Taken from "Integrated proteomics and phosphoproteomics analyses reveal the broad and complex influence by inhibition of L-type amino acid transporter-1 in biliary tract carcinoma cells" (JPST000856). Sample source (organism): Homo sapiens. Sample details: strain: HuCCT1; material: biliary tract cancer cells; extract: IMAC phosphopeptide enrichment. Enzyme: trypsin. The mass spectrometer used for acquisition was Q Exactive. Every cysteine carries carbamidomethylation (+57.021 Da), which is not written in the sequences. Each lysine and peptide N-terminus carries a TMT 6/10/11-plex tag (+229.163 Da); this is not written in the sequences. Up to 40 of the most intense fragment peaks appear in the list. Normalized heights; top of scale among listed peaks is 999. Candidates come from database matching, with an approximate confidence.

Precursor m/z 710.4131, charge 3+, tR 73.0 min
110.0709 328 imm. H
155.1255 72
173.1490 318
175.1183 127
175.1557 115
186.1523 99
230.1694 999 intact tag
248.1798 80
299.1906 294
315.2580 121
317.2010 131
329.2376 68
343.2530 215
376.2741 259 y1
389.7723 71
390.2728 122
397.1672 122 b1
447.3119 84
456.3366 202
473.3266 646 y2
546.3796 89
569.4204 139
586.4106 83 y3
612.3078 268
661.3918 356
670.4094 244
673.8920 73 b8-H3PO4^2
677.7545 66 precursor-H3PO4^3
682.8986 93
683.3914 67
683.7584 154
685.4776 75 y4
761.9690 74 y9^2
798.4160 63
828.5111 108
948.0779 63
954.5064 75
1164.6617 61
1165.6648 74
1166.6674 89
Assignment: S(ph)PLHIKDDVLPK
Probability: 0.99
Other candidates: none close
Modified residues: phosphorylation on S1; Monoisotopic mass: 2128.2266 Da; Error: -4.3 ppm; Backbone bonds with an ion: 6 of 11; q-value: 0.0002; Source protein: Telomere-associated protein RIF1 (RIF1, Q5UIP0); Protein positions: 1454-1465; Protein's organism: Homo sapiens; Measured neutral mass: 2128.217 Da